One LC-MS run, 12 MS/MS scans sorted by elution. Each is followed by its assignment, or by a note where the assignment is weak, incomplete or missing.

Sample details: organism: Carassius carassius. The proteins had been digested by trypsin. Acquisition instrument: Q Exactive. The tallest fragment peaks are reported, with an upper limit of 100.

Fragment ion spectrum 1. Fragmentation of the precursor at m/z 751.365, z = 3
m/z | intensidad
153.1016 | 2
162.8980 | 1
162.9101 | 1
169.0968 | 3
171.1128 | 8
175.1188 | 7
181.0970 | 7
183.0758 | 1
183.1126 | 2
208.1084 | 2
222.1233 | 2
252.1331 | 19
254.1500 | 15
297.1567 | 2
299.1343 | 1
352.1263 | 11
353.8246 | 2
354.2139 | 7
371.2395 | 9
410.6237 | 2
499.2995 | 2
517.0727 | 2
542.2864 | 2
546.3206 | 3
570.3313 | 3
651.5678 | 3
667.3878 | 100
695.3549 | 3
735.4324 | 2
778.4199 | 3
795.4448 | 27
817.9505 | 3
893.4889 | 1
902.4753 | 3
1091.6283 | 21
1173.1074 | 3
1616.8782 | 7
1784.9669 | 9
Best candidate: unidentified

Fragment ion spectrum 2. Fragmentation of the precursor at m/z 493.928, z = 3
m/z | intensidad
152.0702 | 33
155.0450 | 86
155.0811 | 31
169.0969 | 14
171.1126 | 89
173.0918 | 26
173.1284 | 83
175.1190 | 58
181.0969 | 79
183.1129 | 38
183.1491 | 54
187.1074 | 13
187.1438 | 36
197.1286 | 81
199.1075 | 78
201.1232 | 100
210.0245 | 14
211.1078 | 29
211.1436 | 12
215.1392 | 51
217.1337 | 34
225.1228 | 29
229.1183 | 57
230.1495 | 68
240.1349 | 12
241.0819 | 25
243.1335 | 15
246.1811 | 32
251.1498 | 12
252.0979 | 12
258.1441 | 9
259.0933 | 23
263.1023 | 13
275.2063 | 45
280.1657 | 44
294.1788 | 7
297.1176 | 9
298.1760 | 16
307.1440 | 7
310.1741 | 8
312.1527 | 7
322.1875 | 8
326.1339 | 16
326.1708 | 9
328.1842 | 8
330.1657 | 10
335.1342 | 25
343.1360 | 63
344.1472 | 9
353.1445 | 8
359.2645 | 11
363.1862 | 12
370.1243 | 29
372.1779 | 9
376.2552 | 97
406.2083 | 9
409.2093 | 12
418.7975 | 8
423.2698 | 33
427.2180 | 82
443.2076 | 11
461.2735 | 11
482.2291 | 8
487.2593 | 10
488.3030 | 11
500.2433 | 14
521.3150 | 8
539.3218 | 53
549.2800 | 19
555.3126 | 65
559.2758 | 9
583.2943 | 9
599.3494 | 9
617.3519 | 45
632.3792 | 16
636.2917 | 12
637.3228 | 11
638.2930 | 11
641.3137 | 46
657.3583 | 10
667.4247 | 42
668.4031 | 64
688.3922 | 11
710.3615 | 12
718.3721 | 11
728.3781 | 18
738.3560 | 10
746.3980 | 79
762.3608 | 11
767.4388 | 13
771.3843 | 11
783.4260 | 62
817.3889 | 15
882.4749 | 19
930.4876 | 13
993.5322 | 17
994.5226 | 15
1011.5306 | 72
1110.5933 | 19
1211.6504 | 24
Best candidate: unassigned

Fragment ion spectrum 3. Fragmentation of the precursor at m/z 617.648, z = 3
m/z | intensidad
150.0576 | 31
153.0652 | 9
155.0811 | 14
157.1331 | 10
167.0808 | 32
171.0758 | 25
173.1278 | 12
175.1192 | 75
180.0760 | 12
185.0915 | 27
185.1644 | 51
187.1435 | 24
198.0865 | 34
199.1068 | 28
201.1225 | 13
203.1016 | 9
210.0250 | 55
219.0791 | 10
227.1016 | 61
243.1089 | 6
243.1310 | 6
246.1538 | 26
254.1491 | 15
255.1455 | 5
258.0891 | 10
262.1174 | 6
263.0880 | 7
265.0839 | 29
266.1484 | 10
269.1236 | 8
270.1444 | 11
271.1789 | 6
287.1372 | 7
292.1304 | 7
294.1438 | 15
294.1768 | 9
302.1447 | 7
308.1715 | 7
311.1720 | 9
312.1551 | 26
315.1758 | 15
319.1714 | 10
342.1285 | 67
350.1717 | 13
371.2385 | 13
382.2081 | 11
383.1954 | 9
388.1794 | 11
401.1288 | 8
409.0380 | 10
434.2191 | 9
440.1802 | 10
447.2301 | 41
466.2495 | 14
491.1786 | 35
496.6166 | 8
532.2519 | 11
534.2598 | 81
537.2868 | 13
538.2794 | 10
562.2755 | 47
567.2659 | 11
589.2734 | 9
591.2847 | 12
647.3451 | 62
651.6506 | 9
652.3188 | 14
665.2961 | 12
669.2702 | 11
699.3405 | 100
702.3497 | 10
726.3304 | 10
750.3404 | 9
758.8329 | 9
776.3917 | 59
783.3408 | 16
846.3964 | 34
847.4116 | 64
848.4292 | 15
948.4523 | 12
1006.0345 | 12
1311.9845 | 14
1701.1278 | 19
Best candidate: VIGKDSEFQAELSGAGSR
Match probability: 90%
Formula: C78H127N23O29
Share of listed intensity explained: 28%
Cleavages seen: 7 of 17
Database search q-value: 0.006
Annotated peaks: {"y1": 175.1192, "a2": 185.1644, "y3-NH3": 302.1447, "y7-H2O++": 315.1758, "y3": 319.1714, "internal GKDS": 388.1794, "y5": 447.2301, "y6": 534.2598, "b10++": 538.2794, "y7": 647.3451, "y8": 776.3917, "y9": 847.4116}

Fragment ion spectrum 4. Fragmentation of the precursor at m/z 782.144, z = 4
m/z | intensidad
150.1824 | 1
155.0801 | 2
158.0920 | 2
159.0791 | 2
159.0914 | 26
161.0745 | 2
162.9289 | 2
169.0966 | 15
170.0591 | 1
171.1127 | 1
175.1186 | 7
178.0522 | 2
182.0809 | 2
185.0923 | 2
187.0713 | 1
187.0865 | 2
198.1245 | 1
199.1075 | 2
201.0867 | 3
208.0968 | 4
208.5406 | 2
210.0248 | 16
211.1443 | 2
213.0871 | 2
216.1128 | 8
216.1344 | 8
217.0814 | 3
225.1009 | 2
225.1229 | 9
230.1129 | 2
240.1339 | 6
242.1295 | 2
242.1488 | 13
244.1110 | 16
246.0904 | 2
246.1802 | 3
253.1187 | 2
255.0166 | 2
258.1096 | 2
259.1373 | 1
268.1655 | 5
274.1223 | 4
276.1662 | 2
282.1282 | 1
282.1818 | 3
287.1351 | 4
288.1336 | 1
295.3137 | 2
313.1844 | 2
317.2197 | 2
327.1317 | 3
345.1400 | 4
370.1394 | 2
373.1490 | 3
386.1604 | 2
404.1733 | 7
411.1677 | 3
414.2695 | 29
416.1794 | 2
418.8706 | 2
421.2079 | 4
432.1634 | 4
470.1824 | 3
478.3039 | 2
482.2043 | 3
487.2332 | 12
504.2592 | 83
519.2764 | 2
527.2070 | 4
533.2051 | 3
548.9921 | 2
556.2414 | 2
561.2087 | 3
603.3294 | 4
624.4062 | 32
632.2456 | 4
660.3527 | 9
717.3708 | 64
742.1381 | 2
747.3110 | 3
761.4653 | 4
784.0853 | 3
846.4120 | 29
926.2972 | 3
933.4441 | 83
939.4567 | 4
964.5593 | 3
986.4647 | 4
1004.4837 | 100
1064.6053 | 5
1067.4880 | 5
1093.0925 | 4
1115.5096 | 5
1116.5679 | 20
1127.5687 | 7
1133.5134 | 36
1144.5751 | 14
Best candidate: LQTDQAEASKPTWGTQGDFTTTHPLPAVK
Match probability: 90%
Formula: C138H213N37O46
Share of listed intensity explained: 15%
Cleavages seen: 7 of 28
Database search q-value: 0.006
Annotated peaks: {"immonium W": 159.0914, "b2-NH3": 225.1229, "b2": 242.1488, "y2": 246.1802, "y3": 317.2197, "y4": 414.2695, "y6": 624.4062, "y7": 761.4653, "y10": 1064.6053}

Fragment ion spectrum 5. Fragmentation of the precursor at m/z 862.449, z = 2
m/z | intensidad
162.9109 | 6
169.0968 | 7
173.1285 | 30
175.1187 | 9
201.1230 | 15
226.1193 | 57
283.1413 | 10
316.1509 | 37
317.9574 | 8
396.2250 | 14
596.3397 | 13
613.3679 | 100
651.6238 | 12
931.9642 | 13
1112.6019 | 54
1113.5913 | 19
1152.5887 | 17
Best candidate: SLDAPQPSDSIPANLAK
Match probability: 85%
Formula: C74H122N20O27
Share of listed intensity explained: 80%
Cleavages seen: 4 of 16
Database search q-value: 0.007
Annotated peaks: {"internal AP": 169.0968, "a2": 173.1285, "b2": 201.1230, "internal PQ": 226.1193, "internal PAN": 283.1413, "b3": 316.1509, "internal IPAN": 396.2250, "y6-NH3": 596.3397, "y6": 613.3679, "y11": 1112.6019}

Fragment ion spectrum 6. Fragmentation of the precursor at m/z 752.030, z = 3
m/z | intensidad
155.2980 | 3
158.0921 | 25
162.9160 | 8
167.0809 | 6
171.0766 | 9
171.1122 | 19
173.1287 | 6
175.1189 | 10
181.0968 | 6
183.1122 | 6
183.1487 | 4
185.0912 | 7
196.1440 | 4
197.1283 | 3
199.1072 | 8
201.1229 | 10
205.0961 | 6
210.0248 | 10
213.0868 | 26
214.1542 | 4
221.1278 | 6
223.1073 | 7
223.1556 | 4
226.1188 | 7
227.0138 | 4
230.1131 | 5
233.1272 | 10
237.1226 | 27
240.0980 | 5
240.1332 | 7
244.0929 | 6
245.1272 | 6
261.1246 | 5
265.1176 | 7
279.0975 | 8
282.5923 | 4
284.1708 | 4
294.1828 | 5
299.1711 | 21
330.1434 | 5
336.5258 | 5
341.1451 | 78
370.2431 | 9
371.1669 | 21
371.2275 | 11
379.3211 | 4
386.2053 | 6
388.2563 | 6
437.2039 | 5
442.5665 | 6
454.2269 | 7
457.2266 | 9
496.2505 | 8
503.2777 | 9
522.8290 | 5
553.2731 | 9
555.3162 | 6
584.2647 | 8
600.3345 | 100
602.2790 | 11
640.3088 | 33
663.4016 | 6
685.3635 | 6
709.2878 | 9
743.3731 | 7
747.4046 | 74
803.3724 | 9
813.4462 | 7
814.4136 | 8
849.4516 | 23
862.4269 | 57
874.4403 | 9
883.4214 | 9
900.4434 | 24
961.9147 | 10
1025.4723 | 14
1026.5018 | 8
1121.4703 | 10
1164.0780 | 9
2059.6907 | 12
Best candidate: NALKQESEVETYDFPDQIK
Match probability: 95%
Formula: C99H152N24O36
Share of listed intensity explained: 45%
Cleavages seen: 9 of 18
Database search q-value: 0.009
Annotated peaks: {"a2": 158.0921, "b3": 299.1711, "internal PDQ": 341.1451, "y3-H2O": 370.2431, "y3-NH3": 371.2275, "b7++": 386.2053, "y3": 388.2563, "internal PDQI": 454.2269, "y4": 503.2777, "b5": 555.3162, "y5": 600.3345, "y6": 747.4046, "y7": 862.4269, "b8-NH3": 883.4214, "b8": 900.4434, "y17-NH3++": 1026.5018}

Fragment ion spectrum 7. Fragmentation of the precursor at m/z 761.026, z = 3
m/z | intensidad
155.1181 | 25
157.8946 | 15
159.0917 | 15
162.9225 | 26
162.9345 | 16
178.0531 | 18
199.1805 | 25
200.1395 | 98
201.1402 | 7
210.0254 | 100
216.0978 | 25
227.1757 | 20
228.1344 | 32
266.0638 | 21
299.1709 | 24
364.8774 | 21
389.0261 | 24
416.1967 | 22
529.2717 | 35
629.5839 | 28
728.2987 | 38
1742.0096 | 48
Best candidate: not identified

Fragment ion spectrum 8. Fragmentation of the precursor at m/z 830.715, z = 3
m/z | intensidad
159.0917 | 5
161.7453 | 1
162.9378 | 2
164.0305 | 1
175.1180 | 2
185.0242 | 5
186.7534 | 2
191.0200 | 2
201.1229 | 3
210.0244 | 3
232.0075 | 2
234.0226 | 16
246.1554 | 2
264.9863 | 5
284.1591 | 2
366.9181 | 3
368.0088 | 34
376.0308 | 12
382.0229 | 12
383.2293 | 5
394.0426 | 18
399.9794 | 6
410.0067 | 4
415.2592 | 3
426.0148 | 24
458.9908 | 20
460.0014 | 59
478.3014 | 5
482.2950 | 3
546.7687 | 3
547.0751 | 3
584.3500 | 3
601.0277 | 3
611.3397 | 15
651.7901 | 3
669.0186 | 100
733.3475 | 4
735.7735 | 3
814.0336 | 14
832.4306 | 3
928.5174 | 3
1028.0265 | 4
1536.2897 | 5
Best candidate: not identified

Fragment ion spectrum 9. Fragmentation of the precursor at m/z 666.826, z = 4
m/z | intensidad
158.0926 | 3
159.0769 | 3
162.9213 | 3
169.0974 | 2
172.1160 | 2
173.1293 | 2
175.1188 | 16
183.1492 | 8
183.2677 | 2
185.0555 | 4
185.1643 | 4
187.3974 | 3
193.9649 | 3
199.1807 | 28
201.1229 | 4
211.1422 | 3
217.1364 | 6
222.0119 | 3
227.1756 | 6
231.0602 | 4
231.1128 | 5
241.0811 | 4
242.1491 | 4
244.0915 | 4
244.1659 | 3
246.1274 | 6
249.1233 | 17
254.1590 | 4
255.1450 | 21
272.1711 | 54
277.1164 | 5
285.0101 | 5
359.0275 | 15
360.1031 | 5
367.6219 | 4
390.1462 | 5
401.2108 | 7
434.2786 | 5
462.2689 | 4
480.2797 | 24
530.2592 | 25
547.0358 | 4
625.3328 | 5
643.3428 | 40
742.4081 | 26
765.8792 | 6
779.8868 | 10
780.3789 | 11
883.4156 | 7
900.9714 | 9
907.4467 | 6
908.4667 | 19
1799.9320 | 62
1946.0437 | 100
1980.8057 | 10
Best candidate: IIDDEEYEKHENFFIVLEEPR
Match probability: 90%
Formula: C121H178N28O40
Share of listed intensity explained: 37%
Cleavages seen: 7 of 20
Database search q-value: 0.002
Annotated peaks: {"y1-NH3": 158.0926, "y1": 175.1188, "a2": 199.1807, "b2": 227.1756, "y2-H2O": 254.1590, "y2-NH3": 255.1450, "y2": 272.1711, "internal DDE": 360.1031, "y3": 401.2108, "y4": 530.2592, "y5-H2O": 625.3328, "y5": 643.3428, "y6": 742.4081}

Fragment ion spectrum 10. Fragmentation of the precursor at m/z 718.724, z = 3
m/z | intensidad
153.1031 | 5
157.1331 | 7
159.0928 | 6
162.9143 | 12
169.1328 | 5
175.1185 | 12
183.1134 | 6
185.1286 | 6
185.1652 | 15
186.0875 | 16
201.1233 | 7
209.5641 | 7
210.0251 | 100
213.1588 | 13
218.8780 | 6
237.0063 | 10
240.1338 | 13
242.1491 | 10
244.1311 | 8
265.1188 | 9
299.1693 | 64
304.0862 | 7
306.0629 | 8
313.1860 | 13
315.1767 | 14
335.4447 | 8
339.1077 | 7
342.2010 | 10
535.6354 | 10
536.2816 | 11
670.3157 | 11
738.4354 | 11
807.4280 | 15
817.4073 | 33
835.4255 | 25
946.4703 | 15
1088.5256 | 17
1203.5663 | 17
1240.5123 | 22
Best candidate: NALVLQALKDAAETNENIAR
Match probability: 90%
Formula: C91H156N28O32
Share of listed intensity explained: 31%
Cleavages seen: 7 of 19
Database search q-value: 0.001
Annotated peaks: {"y1": 175.1185, "b2": 186.0875, "b3": 299.1693, "internal LQA": 313.1860, "y7": 817.4073, "y8": 946.4703, "y10": 1088.5256, "y11": 1203.5663}

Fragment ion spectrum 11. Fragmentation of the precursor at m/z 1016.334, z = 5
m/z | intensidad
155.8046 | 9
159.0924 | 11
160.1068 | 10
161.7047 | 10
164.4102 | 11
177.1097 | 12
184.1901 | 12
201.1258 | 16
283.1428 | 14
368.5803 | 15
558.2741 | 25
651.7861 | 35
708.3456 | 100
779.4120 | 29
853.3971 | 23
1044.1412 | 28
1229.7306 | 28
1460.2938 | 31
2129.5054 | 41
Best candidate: no peptide assigned

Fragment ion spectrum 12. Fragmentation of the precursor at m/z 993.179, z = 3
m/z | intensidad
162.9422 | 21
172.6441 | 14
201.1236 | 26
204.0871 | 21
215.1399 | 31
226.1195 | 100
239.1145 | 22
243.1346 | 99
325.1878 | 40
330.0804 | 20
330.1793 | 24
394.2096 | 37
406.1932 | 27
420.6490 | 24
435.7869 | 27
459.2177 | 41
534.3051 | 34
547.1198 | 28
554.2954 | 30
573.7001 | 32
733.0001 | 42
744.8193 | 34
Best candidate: unassigned